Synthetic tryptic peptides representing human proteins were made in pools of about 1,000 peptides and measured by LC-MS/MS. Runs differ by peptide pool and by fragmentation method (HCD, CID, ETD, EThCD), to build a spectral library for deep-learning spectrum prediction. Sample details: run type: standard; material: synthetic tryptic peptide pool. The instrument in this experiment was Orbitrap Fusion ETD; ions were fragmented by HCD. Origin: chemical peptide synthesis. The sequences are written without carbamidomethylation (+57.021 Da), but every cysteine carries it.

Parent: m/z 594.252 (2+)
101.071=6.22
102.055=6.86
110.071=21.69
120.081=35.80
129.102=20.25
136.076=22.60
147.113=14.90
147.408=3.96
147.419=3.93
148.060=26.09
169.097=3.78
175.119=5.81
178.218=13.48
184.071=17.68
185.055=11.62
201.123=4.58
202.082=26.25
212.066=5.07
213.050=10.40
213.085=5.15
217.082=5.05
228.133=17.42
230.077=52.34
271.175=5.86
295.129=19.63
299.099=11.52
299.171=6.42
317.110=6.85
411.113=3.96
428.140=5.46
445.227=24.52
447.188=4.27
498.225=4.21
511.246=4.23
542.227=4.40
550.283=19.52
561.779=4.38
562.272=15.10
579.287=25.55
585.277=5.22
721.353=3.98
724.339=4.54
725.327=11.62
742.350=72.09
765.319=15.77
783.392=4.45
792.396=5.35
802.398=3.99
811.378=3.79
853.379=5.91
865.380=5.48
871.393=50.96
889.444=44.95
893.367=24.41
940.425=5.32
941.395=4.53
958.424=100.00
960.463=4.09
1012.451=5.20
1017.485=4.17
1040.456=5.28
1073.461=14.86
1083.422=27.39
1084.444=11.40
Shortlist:
#1 NDSEYRQFE (0.99)
PTMs: none; Chemical formula: C50H70N14O20; Calculated mass: 1186.4891 Da; Neutral mass: 1186.489 Da; Cleavage: one end was not made by the enzyme; Order taken from the database: none
Annotation:
148.060,y1
295.129,y2
579.287,y4
742.350,y5
871.393,y6
958.424,y7
1073.461,y8
230.077,b2
317.110,b3
765.319,b6
893.367,b7
447.188,b7++
1040.456,b8
724.339,y5-H2O
725.327,y5-NH3
853.379,y6-H2O
940.425,y7-H2O
941.395,y7-NH3
212.066,b2-H2O
213.050,b2-NH3
299.099,b3-H2O
428.140,b4-H2O
202.082,a2
865.380,a7
1012.451,a8
217.082,internal SE
101.071,imm Q
102.055,imm E
120.081,imm F
136.076,imm Y